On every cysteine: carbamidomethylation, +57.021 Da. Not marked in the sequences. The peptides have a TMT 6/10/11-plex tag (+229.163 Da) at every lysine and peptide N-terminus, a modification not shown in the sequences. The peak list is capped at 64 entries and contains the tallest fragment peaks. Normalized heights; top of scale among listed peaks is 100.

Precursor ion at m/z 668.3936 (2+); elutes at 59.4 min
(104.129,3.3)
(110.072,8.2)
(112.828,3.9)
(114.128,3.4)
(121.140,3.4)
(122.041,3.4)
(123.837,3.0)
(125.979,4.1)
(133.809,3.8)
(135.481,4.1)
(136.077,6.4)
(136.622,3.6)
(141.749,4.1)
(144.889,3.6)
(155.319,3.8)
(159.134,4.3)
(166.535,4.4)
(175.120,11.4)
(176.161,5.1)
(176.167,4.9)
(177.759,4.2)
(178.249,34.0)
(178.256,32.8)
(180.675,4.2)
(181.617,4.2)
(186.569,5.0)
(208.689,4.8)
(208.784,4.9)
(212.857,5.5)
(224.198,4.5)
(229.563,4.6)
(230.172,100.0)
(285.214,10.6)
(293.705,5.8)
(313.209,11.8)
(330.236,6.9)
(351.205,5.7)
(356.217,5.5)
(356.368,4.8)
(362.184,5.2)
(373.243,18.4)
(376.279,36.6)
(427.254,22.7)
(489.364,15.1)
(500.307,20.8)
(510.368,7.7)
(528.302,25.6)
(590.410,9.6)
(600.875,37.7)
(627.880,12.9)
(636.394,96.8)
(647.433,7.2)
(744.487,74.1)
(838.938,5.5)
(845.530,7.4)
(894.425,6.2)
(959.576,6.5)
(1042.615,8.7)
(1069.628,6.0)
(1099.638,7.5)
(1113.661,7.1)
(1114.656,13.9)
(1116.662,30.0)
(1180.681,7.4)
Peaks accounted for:
cleaved tag 230.172
y_1 376.279
b_2-CH4SO 427.254
y_2 489.364
b_3-CH4SO 528.302
y_3 590.410
precursor-CH4SO^2 636.394
y_4 647.433
y_5 744.487
y_6 845.530
y_7 959.576
Best match: M(+15.99)NTPGTIK (confident, 99%)
Molecular formula: C52[13C]8H104N12[15N]2O17S; Theoretical neutral mass: 1334.7634 Da; Error: +6.9 ppm; Intensity explained: 47%; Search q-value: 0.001; Source protein: 4-alpha-glucanotransferase (Dhaf_3195, B8G1G2); Residues: 1155-1162; Organism: Desulfitobacterium hafniense; Precursor neutral mass: 1334.773 Da; Order not fixed by the main ion series: none

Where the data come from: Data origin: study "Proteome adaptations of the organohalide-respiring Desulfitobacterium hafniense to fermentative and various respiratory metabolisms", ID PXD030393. Sample origin: Desulfitobacterium hafniense DCB-2. Sample details: strain: DCB-2; material: cells; extract: OFF-Gel peptide fraction; fraction: 12. The enzyme used for digestion was trypsin. The fragmentation method was HCD, and the measurements were made on Orbitrap Fusion Lumos.